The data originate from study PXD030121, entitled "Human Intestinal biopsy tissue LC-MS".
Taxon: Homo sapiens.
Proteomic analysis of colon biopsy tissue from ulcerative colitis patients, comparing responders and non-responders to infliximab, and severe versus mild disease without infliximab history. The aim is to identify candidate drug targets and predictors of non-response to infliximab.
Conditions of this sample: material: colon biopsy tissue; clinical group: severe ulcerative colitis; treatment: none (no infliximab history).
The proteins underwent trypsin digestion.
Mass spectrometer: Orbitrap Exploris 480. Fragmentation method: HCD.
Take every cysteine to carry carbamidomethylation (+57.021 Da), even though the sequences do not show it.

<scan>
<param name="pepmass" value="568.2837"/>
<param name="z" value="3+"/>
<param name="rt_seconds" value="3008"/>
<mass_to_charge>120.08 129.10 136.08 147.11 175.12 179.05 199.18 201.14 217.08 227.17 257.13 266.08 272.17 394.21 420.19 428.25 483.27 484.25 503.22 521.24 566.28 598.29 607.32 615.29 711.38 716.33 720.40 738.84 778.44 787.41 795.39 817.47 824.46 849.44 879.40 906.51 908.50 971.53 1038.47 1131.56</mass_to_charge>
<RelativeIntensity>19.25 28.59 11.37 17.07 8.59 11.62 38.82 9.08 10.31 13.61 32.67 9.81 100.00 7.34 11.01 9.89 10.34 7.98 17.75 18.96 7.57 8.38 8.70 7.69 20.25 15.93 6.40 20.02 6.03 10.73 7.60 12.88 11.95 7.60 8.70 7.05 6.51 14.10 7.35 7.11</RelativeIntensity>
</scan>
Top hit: LLSEECFILDHGAAK
Certainty: near certain
Modified residues: only the fixed ones
Elemental formula: C75H119N19O24S
Monoisotopic mass: 1701.8396 Da
Error: -6.1 ppm
Explained intensity: 39%
Backbone bonds with an ion: 9 of 14
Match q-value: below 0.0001
From protein: Scinderin (SCIN, Q9Y6U3)
Location: 277-291
Termini: one end was not made by the enzyme
Residues whose order the peaks leave open: S3-E5, H11-A14
Ion assignments: 199.18 is a(2), 129.10 is y(1)-18, 711.38 is y(7), 738.84 is y(13)^2+, 120.08 is imm(F), 147.11 is y(1), 971.53 is y(9), 227.17 is b(2), 824.46 is y(8), 483.27 is y(5), 879.40 is b(7), 598.29 is y(6), 795.39 is y(14)^2+, 566.28 is y(10)^2+, 1131.56 is y(10)